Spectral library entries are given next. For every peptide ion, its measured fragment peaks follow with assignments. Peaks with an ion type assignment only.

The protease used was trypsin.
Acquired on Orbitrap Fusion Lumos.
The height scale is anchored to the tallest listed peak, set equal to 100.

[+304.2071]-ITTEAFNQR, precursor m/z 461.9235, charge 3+
120.081  40 [Imm-F], 175.119  24 [y1], 286.151  12 [y2-NH3], 303.179  15 [y2], 305.214  35 [whole tag], 390.303  30 [a1],
400.194  21 [y3-NH3], 417.220  60 [y3], 418.298  100 [b1], 501.335  42 [b2-H2O], 519.346  42 [b2], 564.292  57 [y4],
602.383  41 [b3-H2O], 620.394  25 [b3], 635.325  90 [y5], 731.425  6 [b4-H2O], 746.355  11 [y6-H2O], 749.436  30 [b4],
764.367  46 [y6], 820.474  10 [b5], 865.416  11 [y7]
Chance of being right: 99%

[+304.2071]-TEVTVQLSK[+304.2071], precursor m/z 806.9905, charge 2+
305.213  32 [whole tag], 406.261  43 [b1], 451.318  55 [y1], 507.310  12 [a2], 535.303  83 [b2], 538.351  90 [y2],
606.376  27 [a3], 634.371  86 [b3], 651.434  61 [y3], 717.406  20 [b4-H2O], 735.418  93 [b4], 762.466  25 [y4-NH3],
779.492  91 [y4], 797.988  27 [precursor-H2O^2+], 816.477  30 [b5-H2O], 834.487  78 [b5], 878.562  36 [y5], 934.551  9 [a6],
962.545  100 [b6], 979.607  57 [y6], 1047.631  5 [a7], 1075.628  54 [b7], 1078.678  20 [y7], 1144.655  7 [b8-H2O],
1162.660  32 [b8], 1207.715  24 [y8]
Chance of being right: 99%